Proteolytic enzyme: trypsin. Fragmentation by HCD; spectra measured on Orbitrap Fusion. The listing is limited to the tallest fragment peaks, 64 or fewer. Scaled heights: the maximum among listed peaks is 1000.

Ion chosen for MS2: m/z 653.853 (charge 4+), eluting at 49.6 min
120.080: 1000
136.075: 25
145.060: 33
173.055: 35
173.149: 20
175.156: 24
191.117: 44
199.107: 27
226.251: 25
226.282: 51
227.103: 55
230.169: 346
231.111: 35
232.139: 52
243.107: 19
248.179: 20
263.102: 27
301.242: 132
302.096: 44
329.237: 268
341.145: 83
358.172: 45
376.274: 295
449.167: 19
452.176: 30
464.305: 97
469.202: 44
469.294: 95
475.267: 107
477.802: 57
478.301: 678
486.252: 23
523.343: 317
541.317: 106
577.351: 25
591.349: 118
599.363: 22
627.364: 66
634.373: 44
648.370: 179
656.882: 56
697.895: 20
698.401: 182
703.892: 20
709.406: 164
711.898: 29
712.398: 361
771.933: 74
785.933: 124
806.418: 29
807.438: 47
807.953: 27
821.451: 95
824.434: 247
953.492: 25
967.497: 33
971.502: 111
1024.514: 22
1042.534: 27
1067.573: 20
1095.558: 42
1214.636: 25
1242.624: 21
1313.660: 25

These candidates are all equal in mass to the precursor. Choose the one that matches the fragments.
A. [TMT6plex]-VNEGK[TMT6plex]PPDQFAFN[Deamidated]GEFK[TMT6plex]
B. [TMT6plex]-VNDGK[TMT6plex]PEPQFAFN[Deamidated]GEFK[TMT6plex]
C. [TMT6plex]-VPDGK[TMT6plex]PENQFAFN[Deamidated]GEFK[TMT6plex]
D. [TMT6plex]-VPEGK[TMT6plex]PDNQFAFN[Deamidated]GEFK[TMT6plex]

Answer: C

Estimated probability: 0.99
Ion assignments: y1 376.274, y2 523.343, y4 709.406, y5 824.434, y6 971.502, y6++ 486.252, y7 1042.534, b1 329.237, b3 541.317, b5++ 478.301, b7++ 591.349, b8++ 648.370, b9++ 712.398, b10++ 785.933, b11++ 821.451, y3-H2O 634.373, y5-H2O 806.418, y6-H2O 953.492, b5-H2O++ 469.294, b9-NH3++ 703.892, a1 301.242, DG-CO internal 145.060, DG internal 173.055, PE-CO internal 199.107, PE internal 227.103, NQ internal 243.107, FN[Deamidated] internal 263.102, N[Deamidated]GE internal 302.096, PEN internal 341.145, FN[Deamidated]GE internal 449.167, PENQ internal 469.202, PDGK[TMT6plex] internal 627.364, K[TMT6plex]PEN internal 698.401, imm. F 120.080, tag ion 230.169